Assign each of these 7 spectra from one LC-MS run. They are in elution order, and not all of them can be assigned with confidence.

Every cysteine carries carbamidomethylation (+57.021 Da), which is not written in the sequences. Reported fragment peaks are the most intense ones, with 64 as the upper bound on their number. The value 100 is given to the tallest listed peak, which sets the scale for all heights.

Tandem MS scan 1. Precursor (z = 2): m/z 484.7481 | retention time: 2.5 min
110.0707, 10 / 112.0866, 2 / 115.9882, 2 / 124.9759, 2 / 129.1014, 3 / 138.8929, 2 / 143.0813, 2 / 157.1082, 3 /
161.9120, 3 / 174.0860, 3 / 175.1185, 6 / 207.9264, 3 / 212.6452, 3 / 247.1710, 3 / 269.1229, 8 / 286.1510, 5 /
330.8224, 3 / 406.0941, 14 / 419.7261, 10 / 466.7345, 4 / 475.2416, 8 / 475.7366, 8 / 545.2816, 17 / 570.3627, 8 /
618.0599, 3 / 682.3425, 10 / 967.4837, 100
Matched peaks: none made
Putative peptide: not identified
Observed mass: 967.482 Da

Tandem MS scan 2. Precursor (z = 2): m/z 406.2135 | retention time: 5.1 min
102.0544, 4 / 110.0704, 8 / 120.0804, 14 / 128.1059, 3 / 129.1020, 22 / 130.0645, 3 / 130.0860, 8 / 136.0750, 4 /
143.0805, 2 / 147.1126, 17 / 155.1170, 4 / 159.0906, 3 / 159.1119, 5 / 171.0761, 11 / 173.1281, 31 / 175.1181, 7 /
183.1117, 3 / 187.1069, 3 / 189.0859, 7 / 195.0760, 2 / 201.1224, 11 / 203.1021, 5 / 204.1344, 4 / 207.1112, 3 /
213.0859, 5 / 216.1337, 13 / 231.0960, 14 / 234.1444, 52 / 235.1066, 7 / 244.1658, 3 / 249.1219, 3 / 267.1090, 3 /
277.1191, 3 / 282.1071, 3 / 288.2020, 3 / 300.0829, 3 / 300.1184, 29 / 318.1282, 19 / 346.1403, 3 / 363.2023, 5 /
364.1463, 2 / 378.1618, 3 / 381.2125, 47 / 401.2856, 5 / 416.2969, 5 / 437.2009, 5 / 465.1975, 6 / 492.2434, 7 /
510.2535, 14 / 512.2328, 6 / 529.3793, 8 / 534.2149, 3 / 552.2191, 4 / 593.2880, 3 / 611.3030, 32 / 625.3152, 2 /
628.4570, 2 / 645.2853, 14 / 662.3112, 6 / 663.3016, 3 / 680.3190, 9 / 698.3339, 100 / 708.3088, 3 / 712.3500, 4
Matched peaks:
102.0544	imm(E)
120.0804	imm(F)
129.1020	y1-H2O
130.0860	y1-NH3
147.1126	y1
171.0761	int. ST-H2O
173.1281	a2
183.1117	b2-H2O
189.0859	int. ST
201.1224	b2
203.1021	int. TE-CO
207.1112	int. FS-CO
213.0859	int. TE-H2O
216.1337	y2-H2O
231.0960	int. TE
234.1444	y2
235.1066	int. FS
249.1219	int. EF-CO
277.1191	int. EF
300.1184	int. STE-H2O
318.1282	int. STE
363.2023	y3-H2O
381.2125	y3
465.1975	int. STEF
492.2434	y4-H2O
510.2535	y4
593.2880	y5-H2O
611.3030	y5
680.3190	y6-H2O
698.3339	y6
Putative peptide: ISTEFSK
ID confidence: high
Close rivals: -
Formula: C36H58N8O13 | Precursor error: +0.1 ppm | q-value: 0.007 | Observed mass: 810.412 Da

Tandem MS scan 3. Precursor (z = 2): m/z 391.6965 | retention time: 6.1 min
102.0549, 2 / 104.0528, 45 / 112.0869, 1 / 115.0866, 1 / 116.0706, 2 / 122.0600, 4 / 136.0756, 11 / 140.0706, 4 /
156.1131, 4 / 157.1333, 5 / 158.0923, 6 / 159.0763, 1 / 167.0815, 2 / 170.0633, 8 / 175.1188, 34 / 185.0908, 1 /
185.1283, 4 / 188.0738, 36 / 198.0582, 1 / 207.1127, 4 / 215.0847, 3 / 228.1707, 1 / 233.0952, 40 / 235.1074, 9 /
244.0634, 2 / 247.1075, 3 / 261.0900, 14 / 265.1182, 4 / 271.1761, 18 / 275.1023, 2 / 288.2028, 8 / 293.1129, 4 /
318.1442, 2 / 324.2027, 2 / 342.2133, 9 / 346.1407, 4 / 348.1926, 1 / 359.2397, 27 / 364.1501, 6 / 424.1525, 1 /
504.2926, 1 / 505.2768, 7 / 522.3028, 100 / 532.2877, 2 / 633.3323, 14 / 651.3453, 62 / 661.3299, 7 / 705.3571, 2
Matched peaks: none made
Putative peptide: no confident match
Observed mass: 781.378 Da

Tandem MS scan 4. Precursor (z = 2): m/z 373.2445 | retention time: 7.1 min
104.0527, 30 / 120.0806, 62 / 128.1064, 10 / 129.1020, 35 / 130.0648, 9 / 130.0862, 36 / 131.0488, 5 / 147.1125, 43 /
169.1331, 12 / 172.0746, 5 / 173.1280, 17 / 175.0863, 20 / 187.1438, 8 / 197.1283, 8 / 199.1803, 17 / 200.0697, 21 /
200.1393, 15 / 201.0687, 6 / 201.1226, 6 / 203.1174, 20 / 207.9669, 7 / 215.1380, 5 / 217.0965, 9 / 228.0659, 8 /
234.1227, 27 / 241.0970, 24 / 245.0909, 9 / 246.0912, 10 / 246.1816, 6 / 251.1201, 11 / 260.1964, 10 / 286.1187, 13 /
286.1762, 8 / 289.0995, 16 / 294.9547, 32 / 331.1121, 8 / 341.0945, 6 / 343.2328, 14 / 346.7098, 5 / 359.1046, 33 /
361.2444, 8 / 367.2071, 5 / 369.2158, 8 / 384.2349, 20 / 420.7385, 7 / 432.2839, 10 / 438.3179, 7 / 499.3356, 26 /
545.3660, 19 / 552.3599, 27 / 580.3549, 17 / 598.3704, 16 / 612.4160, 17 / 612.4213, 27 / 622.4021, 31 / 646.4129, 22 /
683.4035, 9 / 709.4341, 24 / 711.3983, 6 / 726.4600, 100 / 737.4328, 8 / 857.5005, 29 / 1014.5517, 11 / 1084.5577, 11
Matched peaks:
129.1020	y1-H2O
130.0862	y1-NH3
147.1125	y1
173.1280	a2
201.1226	b2
260.1964	y2
343.2328	y3-H2O
361.2444	y3
432.2839	y4
545.3660	y5
646.4129	y6
Putative peptide: VTLATLK
ID confidence: high
Close rivals: -
Formula: C34H64N8O10 | Precursor error: -0.1 ppm | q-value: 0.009 | Observed mass: 744.474 Da

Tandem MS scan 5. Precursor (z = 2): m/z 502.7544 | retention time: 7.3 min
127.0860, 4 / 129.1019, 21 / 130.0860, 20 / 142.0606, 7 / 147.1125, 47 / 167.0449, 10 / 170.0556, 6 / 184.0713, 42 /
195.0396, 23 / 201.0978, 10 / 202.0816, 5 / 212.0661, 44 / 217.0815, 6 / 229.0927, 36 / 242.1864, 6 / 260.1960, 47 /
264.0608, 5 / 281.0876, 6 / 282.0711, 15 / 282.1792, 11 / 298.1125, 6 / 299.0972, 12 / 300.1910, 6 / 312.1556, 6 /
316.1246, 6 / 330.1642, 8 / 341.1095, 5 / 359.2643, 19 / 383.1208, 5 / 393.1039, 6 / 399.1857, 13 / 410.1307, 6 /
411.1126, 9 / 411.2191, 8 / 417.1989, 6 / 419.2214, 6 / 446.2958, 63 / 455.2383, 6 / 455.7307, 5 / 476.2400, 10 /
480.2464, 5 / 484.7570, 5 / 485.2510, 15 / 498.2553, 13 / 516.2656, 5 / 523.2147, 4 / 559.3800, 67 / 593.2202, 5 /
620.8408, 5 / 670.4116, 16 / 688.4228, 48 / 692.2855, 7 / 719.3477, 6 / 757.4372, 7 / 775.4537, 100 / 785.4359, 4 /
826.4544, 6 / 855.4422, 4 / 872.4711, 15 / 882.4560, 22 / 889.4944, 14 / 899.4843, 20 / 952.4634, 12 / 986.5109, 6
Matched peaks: none made
Putative peptide: unidentified
Observed mass: 1003.494 Da
Some peaks fit a peptide that may have been co-isolated: NNSELSVLK (2+, m/z 502.28): y1 147.1125, b2 229.0927, y2 260.1960, b3 316.1246, y3 359.2643, y4 446.2958, y5 559.3800, y6 688.4228, y7 775.4537, y8 889.4944

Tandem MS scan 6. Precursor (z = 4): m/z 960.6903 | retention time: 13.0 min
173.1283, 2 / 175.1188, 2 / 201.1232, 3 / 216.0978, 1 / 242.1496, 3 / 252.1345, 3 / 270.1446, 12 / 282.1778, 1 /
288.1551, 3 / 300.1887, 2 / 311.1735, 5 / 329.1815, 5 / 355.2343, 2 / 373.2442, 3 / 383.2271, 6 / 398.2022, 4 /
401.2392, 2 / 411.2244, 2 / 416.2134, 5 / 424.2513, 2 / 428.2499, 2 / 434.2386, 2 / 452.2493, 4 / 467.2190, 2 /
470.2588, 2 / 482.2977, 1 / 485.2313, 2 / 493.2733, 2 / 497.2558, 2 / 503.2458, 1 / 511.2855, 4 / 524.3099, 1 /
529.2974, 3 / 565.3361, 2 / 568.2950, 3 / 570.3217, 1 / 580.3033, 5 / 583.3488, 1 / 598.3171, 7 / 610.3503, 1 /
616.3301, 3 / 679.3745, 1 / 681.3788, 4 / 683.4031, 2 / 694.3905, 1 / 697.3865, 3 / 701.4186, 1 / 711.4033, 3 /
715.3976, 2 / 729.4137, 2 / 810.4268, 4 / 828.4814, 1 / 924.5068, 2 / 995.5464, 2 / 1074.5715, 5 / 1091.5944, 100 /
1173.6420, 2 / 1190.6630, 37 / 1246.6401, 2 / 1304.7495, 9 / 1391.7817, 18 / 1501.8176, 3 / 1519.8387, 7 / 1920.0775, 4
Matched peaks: none made
Putative peptide: none found
Observed mass: 3838.732 Da

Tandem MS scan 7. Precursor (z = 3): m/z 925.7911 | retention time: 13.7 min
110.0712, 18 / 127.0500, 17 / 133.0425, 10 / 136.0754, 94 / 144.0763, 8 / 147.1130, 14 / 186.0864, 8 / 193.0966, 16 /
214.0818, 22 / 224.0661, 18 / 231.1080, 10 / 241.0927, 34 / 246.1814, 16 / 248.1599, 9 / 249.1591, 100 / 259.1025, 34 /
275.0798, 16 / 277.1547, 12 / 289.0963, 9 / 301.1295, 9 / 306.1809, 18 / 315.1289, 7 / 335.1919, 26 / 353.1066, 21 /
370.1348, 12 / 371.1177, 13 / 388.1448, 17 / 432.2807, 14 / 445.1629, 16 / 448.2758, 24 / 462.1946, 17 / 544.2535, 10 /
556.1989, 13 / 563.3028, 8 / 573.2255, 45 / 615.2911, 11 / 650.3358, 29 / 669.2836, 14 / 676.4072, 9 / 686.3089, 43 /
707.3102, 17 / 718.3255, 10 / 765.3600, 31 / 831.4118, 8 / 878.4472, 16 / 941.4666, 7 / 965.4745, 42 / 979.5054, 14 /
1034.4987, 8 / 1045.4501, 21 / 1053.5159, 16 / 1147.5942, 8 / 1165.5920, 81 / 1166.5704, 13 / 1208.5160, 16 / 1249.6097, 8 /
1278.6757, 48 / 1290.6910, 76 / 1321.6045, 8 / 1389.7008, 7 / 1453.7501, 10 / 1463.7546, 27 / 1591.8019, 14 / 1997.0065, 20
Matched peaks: none made
Putative peptide: none found
Observed mass: 2774.351 Da

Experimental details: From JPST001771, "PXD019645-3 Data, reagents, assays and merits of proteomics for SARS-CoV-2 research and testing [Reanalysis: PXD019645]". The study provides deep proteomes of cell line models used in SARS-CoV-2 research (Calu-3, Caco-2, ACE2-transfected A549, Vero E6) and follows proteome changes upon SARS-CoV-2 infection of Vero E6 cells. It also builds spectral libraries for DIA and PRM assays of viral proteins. Conditions of this sample: material: cells. The peptides result from digestion with trypsin. Data were collected on Orbitrap Fusion Lumos.